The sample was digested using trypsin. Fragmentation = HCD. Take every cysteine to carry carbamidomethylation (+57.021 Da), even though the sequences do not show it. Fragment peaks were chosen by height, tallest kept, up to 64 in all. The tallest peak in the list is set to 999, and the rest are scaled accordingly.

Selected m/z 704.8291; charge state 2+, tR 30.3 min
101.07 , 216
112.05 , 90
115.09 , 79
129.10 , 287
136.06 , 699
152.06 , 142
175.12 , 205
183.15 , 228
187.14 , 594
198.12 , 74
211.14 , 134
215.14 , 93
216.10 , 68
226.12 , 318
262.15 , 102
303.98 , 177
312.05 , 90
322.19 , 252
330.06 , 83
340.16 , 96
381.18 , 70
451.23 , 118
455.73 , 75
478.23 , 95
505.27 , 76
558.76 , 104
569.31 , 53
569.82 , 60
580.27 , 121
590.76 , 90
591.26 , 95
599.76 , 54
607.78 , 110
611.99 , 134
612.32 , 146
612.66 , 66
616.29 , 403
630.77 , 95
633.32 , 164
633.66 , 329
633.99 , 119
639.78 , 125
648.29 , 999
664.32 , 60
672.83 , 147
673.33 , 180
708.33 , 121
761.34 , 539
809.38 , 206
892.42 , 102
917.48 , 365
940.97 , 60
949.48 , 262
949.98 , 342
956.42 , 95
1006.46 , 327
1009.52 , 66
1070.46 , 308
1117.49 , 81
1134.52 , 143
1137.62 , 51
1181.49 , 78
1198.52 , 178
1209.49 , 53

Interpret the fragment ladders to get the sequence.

The precursor is at m/z 704.8291, its charge is 2+, and its neutral mass is 1407.644 Da.

From a start of water plus a proton (19.018), the y ions read from the C-terminal end:
y1 175.12: +156.10 = R
y2 322.19: +147.07 = F
y3 451.23: +129.04 = E
y4 580.27: +129.04 = E
y5 708.33: +128.06 = Q
y6 809.38: +101.05 = T
y7 956.42: +147.04 = M(+15.99)
y8 1070.46: +114.04 = N
y9 1198.52: +128.06 = Q
From the last y ion to the whole peptide (MH+): 210.13 = tentatively L/I + P, order unknown

From these steps alone: (210.13 Da)QNM[Oxidation]TQEEFR.

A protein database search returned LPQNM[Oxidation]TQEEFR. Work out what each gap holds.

Gap 210.13 -> LP (210.137)
Total: 1407.645 Da calculated, 1407.644 Da from the precursor.

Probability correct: 0.99
Matched peaks:
101.07 imm(Q)
175.12 y1
183.15 a2
211.14 b2
322.19 y2
340.16 int(PQN)
451.23 y3
580.27 y4
590.76 y9-H2O++
591.26 y9-H2O++ 13C
599.76 y9++
616.29 y10-CH4SO++
639.78 y10-NH3++
648.29 y10++
672.83 precursor-CH4SO++
673.33 precursor-CH4SO++ 13C
708.33 y5
809.38 y6
892.42 y7-CH4SO
956.42 y7
1006.46 y8-CH4SO
1070.46 y8
1134.52 y9-CH4SO
1181.49 y9-NH3
1198.52 y9